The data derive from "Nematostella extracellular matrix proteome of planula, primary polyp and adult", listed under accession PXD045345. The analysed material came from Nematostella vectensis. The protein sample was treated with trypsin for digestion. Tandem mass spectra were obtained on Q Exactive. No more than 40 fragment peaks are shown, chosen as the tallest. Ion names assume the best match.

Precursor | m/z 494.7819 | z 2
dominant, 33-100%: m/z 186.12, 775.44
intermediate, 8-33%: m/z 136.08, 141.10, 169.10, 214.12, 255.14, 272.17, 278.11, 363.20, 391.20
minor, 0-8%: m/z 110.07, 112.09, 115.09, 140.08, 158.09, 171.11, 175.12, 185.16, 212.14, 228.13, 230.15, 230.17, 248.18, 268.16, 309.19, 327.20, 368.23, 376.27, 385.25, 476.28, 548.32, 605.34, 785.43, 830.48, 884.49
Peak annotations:
175.12	y1 +R
272.17	y2 +P
385.25	y3 +I
548.32	y4 +Y
605.34	y5 +G
775.44	y7 +IG
214.12	b2 +NV
327.20	b3 +I
158.09	y1-NH3
255.14	y2-NH3
368.23	y3-NH3
309.19	b3-H2O
186.12	a2
171.11	int. IG
228.13	int. IGG
278.11	int. GGY
391.20	int. IGGY
112.09	imm(R-NH3)
136.08	imm(Y)
Peptide: NVIGGYIPR
Probability: 0.99
Close rivals: none found
Elemental formula: C45H73N13O12
Monoisotopic mass: 987.5502 Da
Mass error: -0.9 ppm
Explained intensity: 79%
Bonds covered: 7 of 8
Protein match: Thyroglobulin type-1 domain-containing protein (NEMVEDRAFT_v1g107566, A7S7C0)
Location: 16-24
Order taken from the database: N1-V2